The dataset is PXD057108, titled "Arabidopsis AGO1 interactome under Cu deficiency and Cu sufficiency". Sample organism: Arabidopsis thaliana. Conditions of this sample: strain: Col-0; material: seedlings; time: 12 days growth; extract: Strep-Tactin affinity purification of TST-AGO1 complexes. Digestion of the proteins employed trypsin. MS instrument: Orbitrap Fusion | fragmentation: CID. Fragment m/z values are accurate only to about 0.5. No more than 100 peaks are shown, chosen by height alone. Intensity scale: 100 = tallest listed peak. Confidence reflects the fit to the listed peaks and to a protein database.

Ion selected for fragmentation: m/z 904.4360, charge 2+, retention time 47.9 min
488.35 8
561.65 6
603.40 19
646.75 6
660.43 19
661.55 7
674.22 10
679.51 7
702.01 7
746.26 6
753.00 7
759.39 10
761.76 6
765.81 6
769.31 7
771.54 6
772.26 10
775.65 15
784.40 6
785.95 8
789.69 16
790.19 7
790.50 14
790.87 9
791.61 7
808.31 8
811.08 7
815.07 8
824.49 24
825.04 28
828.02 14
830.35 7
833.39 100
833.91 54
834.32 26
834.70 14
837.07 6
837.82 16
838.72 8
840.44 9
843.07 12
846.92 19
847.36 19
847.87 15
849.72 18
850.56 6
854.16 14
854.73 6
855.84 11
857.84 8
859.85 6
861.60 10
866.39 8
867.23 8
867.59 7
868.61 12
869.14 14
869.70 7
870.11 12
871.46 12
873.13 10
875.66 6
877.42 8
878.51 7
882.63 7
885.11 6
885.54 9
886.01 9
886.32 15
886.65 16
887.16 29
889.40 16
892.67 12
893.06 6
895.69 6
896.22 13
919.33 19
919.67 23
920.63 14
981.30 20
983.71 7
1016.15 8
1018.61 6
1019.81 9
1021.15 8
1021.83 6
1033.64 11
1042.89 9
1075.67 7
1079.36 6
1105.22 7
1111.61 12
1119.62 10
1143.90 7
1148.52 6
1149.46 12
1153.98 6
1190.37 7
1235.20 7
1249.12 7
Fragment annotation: 603.40 = y5; 660.43 = y6; 919.67 = y9; 1018.61 = y10; 1119.62 = y11; 833.39 = y16^2+; 869.14 = y17^2+; 889.40 = b9; 1033.64 = b11; 1148.52 = b12; 488.35 = y4-H2O; 871.46 = b9-H2O; 661.55 = y6 13C; 920.63 = y9 13C
Best hit: AAPTSNFTVGSDGPPSFR
Probability: 99%
Modifications: none | Elemental formula: C79H118N22O27 | Theoretical neutral mass: 1806.8537 Da | Cleavages seen: 8 of 17 | Observed mass: 1806.857 Da | Residues the ladder does not order: P3-F7, G10-S11, P14-R18